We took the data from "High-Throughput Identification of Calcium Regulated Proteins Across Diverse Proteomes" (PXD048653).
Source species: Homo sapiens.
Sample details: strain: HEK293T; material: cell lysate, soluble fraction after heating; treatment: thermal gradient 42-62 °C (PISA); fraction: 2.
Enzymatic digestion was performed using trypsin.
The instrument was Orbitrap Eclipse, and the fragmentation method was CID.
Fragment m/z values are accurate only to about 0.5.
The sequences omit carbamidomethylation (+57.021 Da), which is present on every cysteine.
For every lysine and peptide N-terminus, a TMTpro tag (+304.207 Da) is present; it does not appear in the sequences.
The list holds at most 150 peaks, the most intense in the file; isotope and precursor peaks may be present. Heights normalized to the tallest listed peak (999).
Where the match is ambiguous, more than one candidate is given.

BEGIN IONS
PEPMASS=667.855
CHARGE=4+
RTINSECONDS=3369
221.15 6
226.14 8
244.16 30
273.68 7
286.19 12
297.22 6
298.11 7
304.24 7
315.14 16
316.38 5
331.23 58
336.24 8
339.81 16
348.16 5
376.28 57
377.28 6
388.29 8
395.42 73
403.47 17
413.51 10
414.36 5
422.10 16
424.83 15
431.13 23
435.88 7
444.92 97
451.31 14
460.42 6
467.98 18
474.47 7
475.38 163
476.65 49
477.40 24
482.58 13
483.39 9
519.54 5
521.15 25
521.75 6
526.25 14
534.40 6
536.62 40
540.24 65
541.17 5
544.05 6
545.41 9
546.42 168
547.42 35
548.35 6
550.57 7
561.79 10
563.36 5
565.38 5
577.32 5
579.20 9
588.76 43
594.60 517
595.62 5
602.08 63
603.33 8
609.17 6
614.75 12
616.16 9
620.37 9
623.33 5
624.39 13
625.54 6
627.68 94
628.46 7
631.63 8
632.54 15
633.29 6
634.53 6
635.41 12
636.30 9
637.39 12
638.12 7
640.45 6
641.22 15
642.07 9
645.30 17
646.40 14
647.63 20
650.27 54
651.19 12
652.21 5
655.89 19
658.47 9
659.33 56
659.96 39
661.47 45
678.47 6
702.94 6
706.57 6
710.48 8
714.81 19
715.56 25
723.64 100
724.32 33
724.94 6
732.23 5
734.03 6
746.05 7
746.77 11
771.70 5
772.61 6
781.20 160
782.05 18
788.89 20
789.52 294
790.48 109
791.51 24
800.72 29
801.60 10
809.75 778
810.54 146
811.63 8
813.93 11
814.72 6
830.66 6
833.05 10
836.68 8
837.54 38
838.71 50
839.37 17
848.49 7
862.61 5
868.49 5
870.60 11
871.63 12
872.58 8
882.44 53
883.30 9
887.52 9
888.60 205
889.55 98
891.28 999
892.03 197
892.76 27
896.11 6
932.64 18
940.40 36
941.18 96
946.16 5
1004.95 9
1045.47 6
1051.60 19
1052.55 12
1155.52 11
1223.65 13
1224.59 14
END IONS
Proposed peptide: AVADQVYGDQDMHEVVRK
Conf.: 99%
PTMs: only the fixed ones
Elemental formula: C103[13C]14H188N28[15N]4O36S
Explained intensity: 65%
Cleavages seen: 12 of 17
Protein: OTU domain-containing protein 5 (OTUD5, Q96G74)
Location: 228-245
Species: Homo sapiens
Observed mass: 2667.391 Da
Order not shown by the fragments: H13-K18
Annotated peaks: y12++ at 891.28 | y11++ at 809.75 | y12+++ at 594.60 | b5 at 789.52 | b6 at 888.60 | b3 at 546.42 | b2 at 475.38 | y10++ at 781.20 | b5 isotope at 790.48 | y9++ at 723.64 | b6 isotope at 889.55 | b6++ at 444.92 | y13+++ at 627.68 | y7++ at 602.08 | b1 at 376.28 | y8++ at 659.33 | b4 at 661.47 | y6++ at 536.62 | y13++ at 940.40 | b3 isotope at 547.42 | b1 isotope at 377.28